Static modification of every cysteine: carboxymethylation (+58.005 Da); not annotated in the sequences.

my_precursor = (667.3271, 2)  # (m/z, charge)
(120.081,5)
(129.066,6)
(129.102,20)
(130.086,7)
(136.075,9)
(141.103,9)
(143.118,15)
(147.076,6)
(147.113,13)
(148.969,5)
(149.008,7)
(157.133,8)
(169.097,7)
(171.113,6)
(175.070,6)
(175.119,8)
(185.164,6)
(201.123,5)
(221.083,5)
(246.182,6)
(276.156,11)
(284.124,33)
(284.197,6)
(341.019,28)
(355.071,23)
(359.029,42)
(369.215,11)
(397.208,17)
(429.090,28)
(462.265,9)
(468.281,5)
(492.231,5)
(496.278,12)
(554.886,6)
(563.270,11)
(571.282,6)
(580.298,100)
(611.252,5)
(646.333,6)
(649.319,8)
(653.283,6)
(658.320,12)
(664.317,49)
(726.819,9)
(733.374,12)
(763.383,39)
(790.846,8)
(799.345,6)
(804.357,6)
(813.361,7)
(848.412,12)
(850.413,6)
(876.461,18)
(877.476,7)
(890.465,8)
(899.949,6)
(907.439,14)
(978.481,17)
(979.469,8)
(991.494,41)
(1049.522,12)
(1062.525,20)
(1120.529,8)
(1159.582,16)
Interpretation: SSPADLVTATDEK (confidence 99%)
Precursor mass error: -0.9 ppm
Share of listed intensity explained: 53%
Bonds covered: 10 of 12
Observed mass: 1332.640 Da
Ion assignments: 129.102 is y1-H2O | 130.086 is y1-NH3 | 141.103 is int. PA-CO | 147.076 is a2 | 147.113 is y1 | 169.097 is int. PA | 175.070 is b2 | 201.123 is int. VT | 276.156 is y2 | 284.124 is int. PAD | 397.208 is int. PADL | 492.231 is y4 | 496.278 is int. PADLV | 563.270 is y5 | 571.282 is b6 | 580.298 is y11++ | 658.320 is prec-H2O++ | 664.317 is y6 | 763.383 is y7 | 876.461 is y8 | 991.494 is y9 | 1062.525 is y10 | 1159.582 is y11

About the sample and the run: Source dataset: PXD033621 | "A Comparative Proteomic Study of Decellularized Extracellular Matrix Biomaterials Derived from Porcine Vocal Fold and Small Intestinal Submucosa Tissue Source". Taxonomy: Sus scrofa. Experimental condition: material: vocal fold; treatment: native (not decellularized). Protein cleavage by trypsin. What were the spectra measured on? Orbitrap Fusion.